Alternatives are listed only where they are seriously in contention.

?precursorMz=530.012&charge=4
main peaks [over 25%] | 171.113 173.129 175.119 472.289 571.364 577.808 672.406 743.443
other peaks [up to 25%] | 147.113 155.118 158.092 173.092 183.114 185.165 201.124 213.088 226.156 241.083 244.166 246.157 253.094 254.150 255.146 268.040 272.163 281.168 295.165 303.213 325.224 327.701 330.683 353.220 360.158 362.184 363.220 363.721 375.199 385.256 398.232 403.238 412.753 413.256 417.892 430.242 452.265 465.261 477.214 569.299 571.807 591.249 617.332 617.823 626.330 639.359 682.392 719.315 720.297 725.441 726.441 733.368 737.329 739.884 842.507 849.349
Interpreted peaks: 175.12 [y1]; 403.24 [y3]; 639.36 [y5]; 398.23 [y6²⁺]; 577.81 [y9²⁺]; 626.33 [y10²⁺]; 417.89 [y10³⁺]; 737.33 [b7]; 158.09 [y1-NH3]; 569.30 [y9-NH3²⁺]; 617.33 [y10-H2O²⁺]; 617.82 [y10-NH3²⁺]; 362.18 [b3-NH3]; 477.21 [b4-NH3]; 591.25 [b6-NH3]; 719.32 [b7-H2O]; 720.30 [b7-NH3]; 360.16 [b7-H2O²⁺]; 849.35 [b8-NH3]
First choice: QLHDGGEEPPFDRHVVER
ID confidence: strong, 90%
Molecular formula: C91H137N29O30; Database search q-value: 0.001; Order not fixed by the main ion series: Q1-E7, P10-D12, H14-V15, V16-E17

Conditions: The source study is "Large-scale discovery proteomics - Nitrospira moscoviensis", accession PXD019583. Origin (species): Nitrospira moscoviensis. Cleaved with trypsin. Spectrometer: Q Exactive.